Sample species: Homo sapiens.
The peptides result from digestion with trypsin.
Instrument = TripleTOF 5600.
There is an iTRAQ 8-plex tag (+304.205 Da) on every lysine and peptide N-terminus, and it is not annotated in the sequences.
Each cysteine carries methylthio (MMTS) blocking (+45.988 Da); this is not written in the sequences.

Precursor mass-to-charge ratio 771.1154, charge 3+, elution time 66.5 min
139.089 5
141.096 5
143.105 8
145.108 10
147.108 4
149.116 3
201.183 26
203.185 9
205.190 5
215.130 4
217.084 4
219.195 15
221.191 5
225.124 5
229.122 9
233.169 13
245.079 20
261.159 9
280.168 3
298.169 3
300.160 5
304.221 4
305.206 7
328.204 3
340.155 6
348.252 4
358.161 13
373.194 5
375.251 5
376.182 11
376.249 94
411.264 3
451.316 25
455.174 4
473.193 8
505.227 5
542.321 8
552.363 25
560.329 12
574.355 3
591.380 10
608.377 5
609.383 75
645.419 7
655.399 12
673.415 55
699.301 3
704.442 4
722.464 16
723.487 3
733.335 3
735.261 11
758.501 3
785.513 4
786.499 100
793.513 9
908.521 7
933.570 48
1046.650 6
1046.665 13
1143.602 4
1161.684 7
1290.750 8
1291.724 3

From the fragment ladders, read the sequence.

The neutral mass is 2310.324 Da for the 3+ precursor at m/z 771.1154.

The y series is read from the C-terminus and starts from water plus a proton (19.018):
y1 451.316: +432.298 = K(+304.21)
y2 552.363: +101.047 = T
y3 609.383: +57.020 = G
y4 722.464: +113.081 = L/I
y5 793.513: +71.049 = A
y6 908.521: +115.008 = D
Last y -> MH+ (whole peptide): 1402.81 = an unresolved gap

b ions, from the N-terminus, starting at a proton (1.007):
b1 376.249: +375.242 = A with the terminal +304.21
b3 560.329: +184.080 = a gap (could be P + S, in either order)
b4 673.415: +113.086 = L/I
b5 786.499: +113.084 = L/I
b6 933.570: +147.071 = F
b7 1046.650: +113.080 = L/I
b8 1161.684: +115.034 = D

b 1161.684 plus y 908.521 differs from the neutral mass plus two protons by 242.13 = a gap (could be E + L/I, in either order)

Sequence with mass gaps: A[184.080]LLFLD[242.13]DALGTK. Each L may be isoleucine.

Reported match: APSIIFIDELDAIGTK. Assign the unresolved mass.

PS weighs 184.085, for the gap of 184.080.
EL weighs 242.127, for the gap of 242.13.
Peptide mass: 2310.330 Da (calculated).

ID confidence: 0.99
Annotated peaks: 451.316 (y1+); 552.363 (y2+); 609.383 (y3+); 722.464 (y4+); 793.513 (y5+); 908.521 (y6+); 376.249 (b1+); 560.329 (b3+); 673.415 (b4+); 786.499 (b5+); 933.570 (b6+); 1046.650 (b7+); 1161.684 (b8+); 1290.750 (b9+); 591.380 (y3-H2O+); 542.321 (b3-H2O+); 655.399 (b4-H2O+); 348.252 (a1+); 645.419 (a4+); 758.501 (a5+); 261.159 (internal-IF); 358.161 (internal-IDE); 376.182 (internal-FID); 505.227 (internal-FIDE)